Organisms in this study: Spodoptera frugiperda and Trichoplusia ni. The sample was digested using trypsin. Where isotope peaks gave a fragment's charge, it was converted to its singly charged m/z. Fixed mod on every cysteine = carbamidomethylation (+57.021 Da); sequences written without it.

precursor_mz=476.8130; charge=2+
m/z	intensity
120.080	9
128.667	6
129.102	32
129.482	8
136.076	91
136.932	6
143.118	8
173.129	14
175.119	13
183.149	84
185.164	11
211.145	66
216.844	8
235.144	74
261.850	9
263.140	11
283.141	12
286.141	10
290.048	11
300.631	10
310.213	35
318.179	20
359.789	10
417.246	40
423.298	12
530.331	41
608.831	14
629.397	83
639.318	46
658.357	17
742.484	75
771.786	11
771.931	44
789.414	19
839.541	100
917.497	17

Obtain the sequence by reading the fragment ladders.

Since the precursor at m/z 476.8130 has charge 2+, its neutral mass is 951.611 Da.

y series, read from the C-terminus, starting from water plus a proton (19.018):
y ion 318.179: +299.161 = a gap (could be L/I + W, in either order)
y ion 417.246: +99.067 = V
y ion 530.331: +113.085 = L/I
y ion 629.397: +99.066 = V
y ion 742.484: +113.087 = L/I
y ion 839.541: +97.057 = P
How far from the last y ion to MH+? 113.08 = L/I

b series from the N-terminal end, starting value H+ (1.007):
b2 211.145: +210.138 = a gap (could be L/I + P, in either order)
b4 423.298: +212.153 = a gap (could be L/I + V, in either order)

Partial sequence: LPLVLV[gap 299.161]. Mass does not tell L from I, so L stands for either.

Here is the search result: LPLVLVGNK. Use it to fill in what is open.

299.161 = GNK (calculated 299.159)
Whole peptide: calculated 951.612 Da, measured 951.611.

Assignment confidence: 0.99
Labelled peaks: 129.102 (y1-H2O), 183.149 (a2), 211.145 (b2), 310.213 (internal PLV), 318.179 (y3), 417.246 (y4), 423.298 (b4), 530.331 (y5), 629.397 (y6), 742.484 (y7), 839.541 (y8)